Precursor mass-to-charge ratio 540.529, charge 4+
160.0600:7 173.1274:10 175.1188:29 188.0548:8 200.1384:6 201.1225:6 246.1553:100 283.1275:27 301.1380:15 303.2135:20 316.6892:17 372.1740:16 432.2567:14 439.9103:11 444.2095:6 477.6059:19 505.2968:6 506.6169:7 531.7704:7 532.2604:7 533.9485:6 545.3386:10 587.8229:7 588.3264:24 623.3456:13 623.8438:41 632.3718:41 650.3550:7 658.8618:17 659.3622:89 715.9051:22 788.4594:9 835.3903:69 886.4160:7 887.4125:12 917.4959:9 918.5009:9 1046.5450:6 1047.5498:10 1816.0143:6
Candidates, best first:
#1 KLHDFQDEIVENSVTKEK	60%
Neutral mass: 2158.087 Da
Assignments: y4 at 505.2968

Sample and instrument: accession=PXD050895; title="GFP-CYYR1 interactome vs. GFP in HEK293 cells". The material is from Homo sapiens. Experimental condition: strain: HEK293; material: cell lysate; extract: GFP-Trap affinity pull-down. Digestion of the proteins employed trypsin. Instrument: Q Exactive HF-X (fragmentation by HCD).